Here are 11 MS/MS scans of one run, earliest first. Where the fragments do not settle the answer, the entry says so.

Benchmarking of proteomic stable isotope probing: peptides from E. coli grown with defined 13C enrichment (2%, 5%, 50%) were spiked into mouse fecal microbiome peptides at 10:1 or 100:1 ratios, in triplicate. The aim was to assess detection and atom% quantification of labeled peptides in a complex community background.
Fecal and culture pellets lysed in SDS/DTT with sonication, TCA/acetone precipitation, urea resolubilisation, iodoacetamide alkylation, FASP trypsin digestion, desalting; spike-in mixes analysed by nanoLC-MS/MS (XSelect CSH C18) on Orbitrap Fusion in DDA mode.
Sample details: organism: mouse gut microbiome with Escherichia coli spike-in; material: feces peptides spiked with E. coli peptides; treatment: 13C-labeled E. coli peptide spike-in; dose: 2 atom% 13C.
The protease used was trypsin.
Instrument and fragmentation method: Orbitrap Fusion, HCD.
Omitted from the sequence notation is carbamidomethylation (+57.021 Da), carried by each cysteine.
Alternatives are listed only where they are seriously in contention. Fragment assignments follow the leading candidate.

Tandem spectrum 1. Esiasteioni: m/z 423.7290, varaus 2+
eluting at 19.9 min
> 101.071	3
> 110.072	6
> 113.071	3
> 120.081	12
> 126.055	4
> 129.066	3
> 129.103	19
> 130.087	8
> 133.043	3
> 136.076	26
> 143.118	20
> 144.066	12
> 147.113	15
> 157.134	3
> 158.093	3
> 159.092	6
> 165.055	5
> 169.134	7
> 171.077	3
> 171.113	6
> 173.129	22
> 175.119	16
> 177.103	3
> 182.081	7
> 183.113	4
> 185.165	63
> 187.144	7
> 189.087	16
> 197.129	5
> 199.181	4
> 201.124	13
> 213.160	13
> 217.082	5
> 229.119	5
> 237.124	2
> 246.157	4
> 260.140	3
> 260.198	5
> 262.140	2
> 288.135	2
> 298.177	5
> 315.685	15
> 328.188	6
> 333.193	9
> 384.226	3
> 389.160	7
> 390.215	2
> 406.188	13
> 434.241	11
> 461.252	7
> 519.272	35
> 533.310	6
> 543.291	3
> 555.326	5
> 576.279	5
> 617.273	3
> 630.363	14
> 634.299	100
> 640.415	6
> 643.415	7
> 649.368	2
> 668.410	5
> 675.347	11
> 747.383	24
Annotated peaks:
133.043: immonium C(cam)
158.093: y(1)-NH3+
175.119: y(1)+
185.165: a(2)+
201.124: int. LD-CO
213.160: b(2)+
229.119: int. LD
246.157: y(2)+
260.140: y(4)++
328.188: b(3)+
389.160: y(3)-NH3+
406.188: y(3)+
519.272: y(4)+
617.273: y(5)-NH3+
634.299: y(5)+
747.383: y(6)+
Best hit: VLDICAR - 0.95
Calculated mass: 845.4429 Da
Explained intensity: 46%
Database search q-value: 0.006

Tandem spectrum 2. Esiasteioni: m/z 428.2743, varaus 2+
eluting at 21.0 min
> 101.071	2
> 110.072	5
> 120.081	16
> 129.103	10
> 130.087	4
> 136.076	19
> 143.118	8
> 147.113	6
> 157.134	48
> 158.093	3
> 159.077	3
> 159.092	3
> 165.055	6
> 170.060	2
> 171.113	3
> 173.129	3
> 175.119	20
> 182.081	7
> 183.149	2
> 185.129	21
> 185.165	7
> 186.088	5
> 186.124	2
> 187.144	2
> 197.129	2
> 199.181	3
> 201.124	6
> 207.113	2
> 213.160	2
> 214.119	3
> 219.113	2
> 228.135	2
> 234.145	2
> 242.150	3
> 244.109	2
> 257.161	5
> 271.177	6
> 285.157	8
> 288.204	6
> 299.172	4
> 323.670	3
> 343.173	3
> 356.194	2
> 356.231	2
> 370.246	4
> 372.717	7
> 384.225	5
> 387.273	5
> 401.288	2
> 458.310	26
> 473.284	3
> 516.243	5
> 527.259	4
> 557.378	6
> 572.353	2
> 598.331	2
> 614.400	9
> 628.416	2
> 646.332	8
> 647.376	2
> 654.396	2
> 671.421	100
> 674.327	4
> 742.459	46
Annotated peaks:
143.118: int. VA-CO
157.134: a(2)+
158.093: y(1)-NH3+
171.113: int. VA
175.119: y(1)+
185.129: b(2)+
185.165: int. VI-CO
186.088: int. AGG
213.160: int. VI
214.119: int. GGV
228.135: int. GVA
242.150: b(3)+
271.177: y(2)-NH3+
285.157: int. AGGV
288.204: y(2)+
299.172: b(4)+
370.246: y(3)-NH3+
387.273: y(3)+
458.310: y(4)+
557.378: y(5)+
614.400: y(6)+
654.396: y(7)-NH3+
671.421: y(7)+
742.459: y(8)+
Best hit: LAGGVAVIR - 0.99
Calculated mass: 854.5338 Da
Explained intensity: 67%
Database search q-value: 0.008

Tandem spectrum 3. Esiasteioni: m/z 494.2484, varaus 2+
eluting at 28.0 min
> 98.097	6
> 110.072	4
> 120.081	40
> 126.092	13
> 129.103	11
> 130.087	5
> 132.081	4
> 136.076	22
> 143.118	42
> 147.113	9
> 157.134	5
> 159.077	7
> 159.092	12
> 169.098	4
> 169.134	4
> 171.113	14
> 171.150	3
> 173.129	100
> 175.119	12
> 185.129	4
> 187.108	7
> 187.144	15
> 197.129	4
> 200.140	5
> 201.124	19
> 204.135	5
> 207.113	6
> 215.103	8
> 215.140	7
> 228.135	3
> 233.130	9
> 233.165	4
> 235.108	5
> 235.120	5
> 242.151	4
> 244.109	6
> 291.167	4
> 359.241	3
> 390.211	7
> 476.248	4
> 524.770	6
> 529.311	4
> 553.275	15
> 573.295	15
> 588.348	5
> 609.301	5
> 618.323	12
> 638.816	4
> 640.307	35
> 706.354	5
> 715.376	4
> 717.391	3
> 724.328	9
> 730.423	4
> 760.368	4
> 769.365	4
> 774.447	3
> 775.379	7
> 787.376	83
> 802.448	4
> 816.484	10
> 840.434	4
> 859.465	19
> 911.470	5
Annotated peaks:
136.076: immonium Y
173.129: a(2)+
175.119: y(1)+
201.124: b(2)+
390.211: y(3)+
553.275: y(4)+
769.365: y(6)-H2O+
787.376: y(6)+
Best hit: LSYAYNTR - 0.35; else another sequence or form - 0.65

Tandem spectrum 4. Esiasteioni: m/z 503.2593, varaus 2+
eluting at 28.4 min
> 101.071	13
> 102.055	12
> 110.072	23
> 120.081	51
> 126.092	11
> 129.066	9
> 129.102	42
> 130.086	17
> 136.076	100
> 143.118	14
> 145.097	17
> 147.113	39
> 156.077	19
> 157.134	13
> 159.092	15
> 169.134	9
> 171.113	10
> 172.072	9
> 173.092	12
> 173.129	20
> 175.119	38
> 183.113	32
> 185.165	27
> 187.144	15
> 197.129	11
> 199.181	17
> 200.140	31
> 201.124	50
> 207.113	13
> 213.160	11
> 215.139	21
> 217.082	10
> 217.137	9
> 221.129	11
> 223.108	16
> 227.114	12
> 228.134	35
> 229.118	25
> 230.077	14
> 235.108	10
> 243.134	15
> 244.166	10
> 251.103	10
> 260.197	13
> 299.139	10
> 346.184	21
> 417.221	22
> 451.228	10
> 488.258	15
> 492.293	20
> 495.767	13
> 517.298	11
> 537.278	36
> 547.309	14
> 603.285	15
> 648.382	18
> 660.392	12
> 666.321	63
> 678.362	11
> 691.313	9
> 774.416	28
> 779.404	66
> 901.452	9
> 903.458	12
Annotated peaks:
102.055: immonium E
120.081: immonium F
172.072: b(2)+
175.119: y(1)+
492.293: y(4)+
648.382: y(6)+
666.321: b(8)-H2O+
Best hit: NGGEGVGLFR - 0.55; else another sequence or form - 0.45

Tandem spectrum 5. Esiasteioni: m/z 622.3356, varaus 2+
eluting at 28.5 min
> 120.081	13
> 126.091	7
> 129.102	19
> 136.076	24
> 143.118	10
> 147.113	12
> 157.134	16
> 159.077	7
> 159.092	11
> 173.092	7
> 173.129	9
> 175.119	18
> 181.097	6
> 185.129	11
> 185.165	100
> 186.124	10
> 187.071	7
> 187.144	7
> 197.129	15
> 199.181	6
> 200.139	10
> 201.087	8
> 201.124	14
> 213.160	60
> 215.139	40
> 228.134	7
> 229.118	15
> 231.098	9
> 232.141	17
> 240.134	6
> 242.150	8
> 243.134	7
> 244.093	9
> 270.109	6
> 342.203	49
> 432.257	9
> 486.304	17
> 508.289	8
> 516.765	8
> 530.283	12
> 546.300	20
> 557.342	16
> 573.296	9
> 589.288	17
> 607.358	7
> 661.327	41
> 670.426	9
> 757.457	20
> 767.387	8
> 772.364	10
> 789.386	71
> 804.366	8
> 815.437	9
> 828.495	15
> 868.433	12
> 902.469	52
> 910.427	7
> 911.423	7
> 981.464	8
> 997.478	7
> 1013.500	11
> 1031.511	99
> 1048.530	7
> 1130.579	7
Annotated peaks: no ion series assigned
Best hit: none found

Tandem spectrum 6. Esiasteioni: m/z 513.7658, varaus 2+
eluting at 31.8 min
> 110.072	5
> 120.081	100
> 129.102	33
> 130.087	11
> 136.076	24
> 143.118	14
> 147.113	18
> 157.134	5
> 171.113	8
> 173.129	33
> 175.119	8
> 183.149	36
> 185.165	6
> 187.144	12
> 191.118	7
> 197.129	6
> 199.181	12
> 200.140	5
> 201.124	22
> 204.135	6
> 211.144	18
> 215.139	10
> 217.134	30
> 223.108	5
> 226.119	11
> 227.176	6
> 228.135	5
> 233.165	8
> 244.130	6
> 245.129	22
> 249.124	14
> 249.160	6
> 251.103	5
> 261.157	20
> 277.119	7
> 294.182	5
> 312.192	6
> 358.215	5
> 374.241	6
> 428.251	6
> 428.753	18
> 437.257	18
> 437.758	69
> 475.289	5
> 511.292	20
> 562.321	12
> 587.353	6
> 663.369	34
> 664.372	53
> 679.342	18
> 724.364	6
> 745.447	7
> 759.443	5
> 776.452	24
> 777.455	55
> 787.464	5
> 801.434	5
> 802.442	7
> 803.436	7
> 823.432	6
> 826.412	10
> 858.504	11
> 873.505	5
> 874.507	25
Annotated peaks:
120.081: immonium F
129.102: y(1)-H2O+
130.087: y(1)-NH3+
136.076: immonium Y
147.113: y(1)+
173.129: a(2)+
201.124: b(2)+
204.135: y(2)+
358.215: int. LFP
679.342: y(6)+
826.412: y(7)+
Best hit: SLFPNTYGK - 0.60; else another sequence or form - 0.40

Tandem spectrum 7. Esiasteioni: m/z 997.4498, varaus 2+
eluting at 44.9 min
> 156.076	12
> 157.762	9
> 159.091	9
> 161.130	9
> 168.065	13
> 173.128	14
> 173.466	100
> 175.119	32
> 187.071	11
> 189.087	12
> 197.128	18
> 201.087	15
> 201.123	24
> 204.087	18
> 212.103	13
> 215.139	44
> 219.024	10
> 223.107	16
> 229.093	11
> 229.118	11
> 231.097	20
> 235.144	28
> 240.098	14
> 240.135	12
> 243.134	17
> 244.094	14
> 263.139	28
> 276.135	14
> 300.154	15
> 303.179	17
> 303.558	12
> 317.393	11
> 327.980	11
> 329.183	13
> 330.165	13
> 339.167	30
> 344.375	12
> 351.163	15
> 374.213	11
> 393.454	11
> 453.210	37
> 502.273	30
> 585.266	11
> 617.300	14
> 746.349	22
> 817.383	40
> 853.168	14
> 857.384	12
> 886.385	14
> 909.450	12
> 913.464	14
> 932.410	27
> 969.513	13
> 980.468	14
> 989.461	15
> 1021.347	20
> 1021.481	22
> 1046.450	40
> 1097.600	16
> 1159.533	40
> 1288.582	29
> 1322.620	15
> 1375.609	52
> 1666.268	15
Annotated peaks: no ion series assigned
Best hit: none found

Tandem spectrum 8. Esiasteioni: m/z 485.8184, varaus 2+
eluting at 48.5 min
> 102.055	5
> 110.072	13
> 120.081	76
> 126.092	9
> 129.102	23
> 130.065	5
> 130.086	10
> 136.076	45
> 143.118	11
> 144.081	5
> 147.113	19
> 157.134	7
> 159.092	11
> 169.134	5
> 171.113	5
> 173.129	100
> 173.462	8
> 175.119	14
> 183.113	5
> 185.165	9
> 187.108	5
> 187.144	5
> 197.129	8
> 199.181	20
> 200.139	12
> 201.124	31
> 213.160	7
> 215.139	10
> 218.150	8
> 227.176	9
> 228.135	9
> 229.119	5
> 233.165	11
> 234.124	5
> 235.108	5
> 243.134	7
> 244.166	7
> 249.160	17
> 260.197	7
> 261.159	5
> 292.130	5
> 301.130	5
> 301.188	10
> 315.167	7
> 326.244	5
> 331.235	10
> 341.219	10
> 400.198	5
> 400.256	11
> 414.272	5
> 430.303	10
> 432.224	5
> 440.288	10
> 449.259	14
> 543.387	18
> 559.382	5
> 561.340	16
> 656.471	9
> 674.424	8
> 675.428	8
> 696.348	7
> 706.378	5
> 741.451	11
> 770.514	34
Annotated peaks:
129.102: y(1)-H2O+
130.086: y(1)-NH3+
147.113: y(1)+
173.129: a(2)+
183.113: b(2)-H2O+
200.139: y(2)-H2O+
201.124: b(2)+
218.150: y(2)+
315.167: b(3)+
326.244: int. IIV
331.235: y(3)+
341.219: int. LNI
430.303: y(4)+
440.288: int. NIIV
543.387: y(5)+
656.471: y(6)+
770.514: y(7)+
Best hit: SLNIIVLAK - 0.98
Calculated mass: 969.6223 Da
Explained intensity: 40%
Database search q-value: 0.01

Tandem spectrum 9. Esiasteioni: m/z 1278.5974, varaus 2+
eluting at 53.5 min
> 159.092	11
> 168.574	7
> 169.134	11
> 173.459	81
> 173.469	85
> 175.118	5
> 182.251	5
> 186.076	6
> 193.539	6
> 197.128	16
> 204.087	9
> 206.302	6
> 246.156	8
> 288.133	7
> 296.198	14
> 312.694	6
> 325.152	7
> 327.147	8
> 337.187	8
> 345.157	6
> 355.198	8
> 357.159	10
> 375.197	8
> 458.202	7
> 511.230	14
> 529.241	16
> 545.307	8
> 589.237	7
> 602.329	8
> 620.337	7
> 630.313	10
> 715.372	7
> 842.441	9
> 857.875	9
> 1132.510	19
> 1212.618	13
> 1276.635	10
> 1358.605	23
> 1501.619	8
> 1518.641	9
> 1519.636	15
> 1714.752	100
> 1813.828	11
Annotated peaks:
159.092: immonium W
175.118: y(1)+
246.156: y(2)+
296.198: int. PVV
327.147: int. WSA-H2O
345.157: int. WSA
355.198: int. SAPV
357.159: int. PVC
375.197: y(3)+
458.202: b(4)-H2O+
529.241: b(5)-H2O+
545.307: y(5)+
842.441: b(8)+
857.875: y(15)++
1132.510: y(10)+
1358.605: y(12)+
1501.619: y(13)-NH3+
1518.641: y(13)+
1519.636: y(13)+ isotope
1714.752: y(15)+
1813.828: y(16)+
Best hit: TTWSAPVVPVCPEPTNCDAVEAR - 0.90
Calculated mass: 2555.1785 Da
Explained intensity: 48%
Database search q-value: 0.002

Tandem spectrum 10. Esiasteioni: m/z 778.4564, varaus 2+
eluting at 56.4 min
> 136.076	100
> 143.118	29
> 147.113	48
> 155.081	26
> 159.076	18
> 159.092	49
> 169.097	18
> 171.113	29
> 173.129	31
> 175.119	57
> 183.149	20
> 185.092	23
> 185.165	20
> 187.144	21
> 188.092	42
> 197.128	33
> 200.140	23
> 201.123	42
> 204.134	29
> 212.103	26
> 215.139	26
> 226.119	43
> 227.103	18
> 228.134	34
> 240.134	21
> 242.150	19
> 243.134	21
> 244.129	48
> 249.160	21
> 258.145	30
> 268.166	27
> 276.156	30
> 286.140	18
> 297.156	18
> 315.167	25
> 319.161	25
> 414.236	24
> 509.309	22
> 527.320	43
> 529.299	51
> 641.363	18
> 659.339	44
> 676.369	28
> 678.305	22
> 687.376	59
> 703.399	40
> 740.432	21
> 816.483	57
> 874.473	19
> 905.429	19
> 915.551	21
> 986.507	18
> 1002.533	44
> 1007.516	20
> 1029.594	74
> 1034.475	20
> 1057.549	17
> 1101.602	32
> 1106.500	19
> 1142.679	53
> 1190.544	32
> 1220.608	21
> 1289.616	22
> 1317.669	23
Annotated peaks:
143.118: a(2)+
147.113: y(1)+
171.113: b(2)+
226.119: int. ATA-H2O
242.150: b(3)+
244.129: int. ATA
258.145: y(2)-H2O+
276.156: y(2)+
286.140: int. LDG
414.236: b(5)+
509.309: b(6)-H2O+
527.320: b(6)+
1029.594: y(9)+
1142.679: y(10)+
Best hit: GIATAIKNLLDGLEK - 0.65; else another sequence or form - 0.35

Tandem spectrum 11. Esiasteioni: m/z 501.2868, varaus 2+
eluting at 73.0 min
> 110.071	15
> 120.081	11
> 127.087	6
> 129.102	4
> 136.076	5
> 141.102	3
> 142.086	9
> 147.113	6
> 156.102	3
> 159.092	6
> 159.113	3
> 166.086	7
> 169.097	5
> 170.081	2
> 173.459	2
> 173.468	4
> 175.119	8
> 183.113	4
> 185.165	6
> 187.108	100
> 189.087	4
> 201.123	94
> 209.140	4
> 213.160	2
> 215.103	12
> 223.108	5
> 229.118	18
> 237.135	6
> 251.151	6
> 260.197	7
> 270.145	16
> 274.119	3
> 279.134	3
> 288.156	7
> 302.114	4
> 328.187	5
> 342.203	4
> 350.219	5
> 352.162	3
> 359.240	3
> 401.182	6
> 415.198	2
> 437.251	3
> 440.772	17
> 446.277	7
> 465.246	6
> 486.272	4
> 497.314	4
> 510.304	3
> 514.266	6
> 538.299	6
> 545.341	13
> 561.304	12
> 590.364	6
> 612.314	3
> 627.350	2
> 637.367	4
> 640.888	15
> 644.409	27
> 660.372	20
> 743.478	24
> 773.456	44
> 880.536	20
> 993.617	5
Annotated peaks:
129.102: y(1)-H2O+
147.113: y(1)+
159.092: immonium W
201.123: a(2)+
229.118: b(2)+
260.197: y(2)+
328.187: int. LVD
342.203: b(3)+
401.182: int. VDW
415.198: int. DWL
446.277: y(3)+
514.266: int. LVDW
561.304: y(4)+
660.372: y(5)+
773.456: y(6)+
Best hit: DILVDWLK - 0.90
Calculated mass: 1000.5593 Da
Explained intensity: 35%
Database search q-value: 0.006